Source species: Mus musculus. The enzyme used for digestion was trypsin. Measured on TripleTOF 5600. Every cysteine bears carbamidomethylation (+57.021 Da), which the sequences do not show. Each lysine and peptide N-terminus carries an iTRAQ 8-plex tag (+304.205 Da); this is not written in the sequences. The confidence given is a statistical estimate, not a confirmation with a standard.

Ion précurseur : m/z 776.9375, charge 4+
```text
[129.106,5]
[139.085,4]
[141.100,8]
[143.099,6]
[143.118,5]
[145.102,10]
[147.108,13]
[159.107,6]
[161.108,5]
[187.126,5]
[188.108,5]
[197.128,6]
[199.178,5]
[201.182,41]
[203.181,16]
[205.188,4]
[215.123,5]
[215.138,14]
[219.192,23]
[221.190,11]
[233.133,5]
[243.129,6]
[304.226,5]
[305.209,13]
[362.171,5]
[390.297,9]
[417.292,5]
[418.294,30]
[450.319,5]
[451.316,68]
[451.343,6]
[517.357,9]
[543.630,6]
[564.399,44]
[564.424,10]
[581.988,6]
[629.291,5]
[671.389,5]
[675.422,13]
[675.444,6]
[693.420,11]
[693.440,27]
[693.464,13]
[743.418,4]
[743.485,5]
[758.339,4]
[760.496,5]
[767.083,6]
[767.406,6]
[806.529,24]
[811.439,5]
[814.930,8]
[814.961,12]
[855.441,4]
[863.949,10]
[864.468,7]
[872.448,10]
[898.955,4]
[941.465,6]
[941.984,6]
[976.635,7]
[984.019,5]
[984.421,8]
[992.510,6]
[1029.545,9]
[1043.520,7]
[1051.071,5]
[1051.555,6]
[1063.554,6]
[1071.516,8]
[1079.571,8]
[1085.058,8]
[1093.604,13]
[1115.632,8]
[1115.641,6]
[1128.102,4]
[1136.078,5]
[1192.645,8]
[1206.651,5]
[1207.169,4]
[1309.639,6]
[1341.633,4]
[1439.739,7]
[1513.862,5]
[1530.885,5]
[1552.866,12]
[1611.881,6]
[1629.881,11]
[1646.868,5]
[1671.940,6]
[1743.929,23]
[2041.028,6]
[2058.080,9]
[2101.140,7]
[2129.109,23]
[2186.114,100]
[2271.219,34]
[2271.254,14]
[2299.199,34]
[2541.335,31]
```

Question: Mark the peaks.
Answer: 2186.114: b(18), 451.316: y(1), 564.399: y(2), 2299.199: b(19), 2271.219: a(19), 2541.335: b(21), 418.294: b(1), 693.440: y(3), 806.529: y(4), 2129.109: b(17), 1743.929: b(12), 1552.866: parent++, 814.961: b(11)++, 863.949: b(12)-NH3++, 872.448: b(12)++, 517.357: b(2), 1029.545: b(16)++, 2058.080: b(16), 390.297: a(1), 1085.058: b(18)-NH3++, 1115.632: b(7), 976.635: y(6), 2101.140: y(17)-H2O, 1051.555: y(17)-NH3++, 543.630: b(11)+++, 581.988: b(12)+++, 941.984: b(14)-NH3++, 767.083: b(19)+++, 2041.028: b(16)-NH3, 1611.881: b(11)-NH3, 675.444: y(3)-H2O, 992.510: b(15)-NH3++, 760.496: b(4), 1051.071: y(17)-H2O++, 743.485: b(4)-NH3, 1206.651: b(20)++, 1513.862: b(10)

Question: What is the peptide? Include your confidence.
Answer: IVSRPEELREDDVGTGAGLLEIK
P(correct): 99%

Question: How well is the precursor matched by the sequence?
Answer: The calculated value is m/z 776.9407, and the resulting error is -4.2 ppm.

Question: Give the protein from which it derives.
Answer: T-complex protein 1 subunit gamma (Cct3, P80318), residues 331 to 353.

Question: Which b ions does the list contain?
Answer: b1, b2, b4, b7, b10, b11, b12, b16, b17, b18, b19, b20 and b21.

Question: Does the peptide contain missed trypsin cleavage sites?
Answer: Total missed: 1 (after R9).